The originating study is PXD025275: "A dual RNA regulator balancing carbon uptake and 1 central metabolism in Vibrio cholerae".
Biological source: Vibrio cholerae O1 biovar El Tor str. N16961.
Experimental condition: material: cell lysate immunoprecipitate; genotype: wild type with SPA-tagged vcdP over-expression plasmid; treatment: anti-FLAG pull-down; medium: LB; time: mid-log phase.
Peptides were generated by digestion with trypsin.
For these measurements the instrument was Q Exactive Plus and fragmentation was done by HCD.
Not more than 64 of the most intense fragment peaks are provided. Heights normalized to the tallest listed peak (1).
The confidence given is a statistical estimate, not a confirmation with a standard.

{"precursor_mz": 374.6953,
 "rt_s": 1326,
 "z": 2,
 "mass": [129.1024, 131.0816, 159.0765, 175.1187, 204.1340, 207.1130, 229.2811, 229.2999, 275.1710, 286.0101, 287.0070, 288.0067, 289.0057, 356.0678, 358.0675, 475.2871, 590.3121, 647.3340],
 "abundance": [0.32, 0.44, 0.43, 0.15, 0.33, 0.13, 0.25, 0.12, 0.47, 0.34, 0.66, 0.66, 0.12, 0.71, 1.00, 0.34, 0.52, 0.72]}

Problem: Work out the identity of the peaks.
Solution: 204.1340 (y(2)) | 275.1710 (y(3)) | 475.2871 (y(5)) | 590.3121 (y(6)) | 647.3340 (y(7)) | 159.0765 (b(2)) | 129.1024 (y(1)-H2O) | 131.0816 (a(2))

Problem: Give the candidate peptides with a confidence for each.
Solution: TGDSIAGK
Certainty: very high, 99%
Also possible: nothing close

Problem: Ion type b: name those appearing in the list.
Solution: b2.

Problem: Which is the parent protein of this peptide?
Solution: Transcription termination factor Rho (rho, Q9KV50), residues 93 to 100.